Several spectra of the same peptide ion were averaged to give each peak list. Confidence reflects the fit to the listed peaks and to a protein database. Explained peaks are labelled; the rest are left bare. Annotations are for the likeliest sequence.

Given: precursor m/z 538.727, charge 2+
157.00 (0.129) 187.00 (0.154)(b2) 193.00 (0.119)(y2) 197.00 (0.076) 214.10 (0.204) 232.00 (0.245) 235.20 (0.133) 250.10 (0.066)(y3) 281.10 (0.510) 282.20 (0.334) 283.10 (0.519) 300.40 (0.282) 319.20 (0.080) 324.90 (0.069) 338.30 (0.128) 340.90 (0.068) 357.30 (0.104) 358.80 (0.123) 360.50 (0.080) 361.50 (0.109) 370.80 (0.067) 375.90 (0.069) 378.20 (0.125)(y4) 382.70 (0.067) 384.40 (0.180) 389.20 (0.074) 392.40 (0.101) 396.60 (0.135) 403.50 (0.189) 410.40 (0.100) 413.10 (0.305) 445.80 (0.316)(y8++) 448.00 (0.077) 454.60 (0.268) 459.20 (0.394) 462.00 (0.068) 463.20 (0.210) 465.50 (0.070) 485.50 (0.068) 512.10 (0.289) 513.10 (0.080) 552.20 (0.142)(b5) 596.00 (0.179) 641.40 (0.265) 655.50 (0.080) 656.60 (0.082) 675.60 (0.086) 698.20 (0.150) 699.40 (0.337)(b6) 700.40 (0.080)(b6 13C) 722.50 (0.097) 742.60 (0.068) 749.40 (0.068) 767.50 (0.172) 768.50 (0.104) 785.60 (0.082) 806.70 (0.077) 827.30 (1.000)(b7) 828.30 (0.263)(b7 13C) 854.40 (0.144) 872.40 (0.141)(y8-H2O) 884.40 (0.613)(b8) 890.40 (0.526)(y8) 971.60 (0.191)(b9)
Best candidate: GEPHMFQGSS
Match probability: 99%
Not ruled out: none
Modifications: none | Elemental formula: C45H65N13O16S | Backbone bonds with an ion: 6 of 9 | Source protein: Catalase (cta1, P55306) | Residues: 503-512 | Order not fixed by the main ion series: G1-E2, P3-M5

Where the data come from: The sample was taken from Schizosaccharomyces pombe. Fragmentation technique: CID. MS2 resolution: low (0.5 m/z tolerance).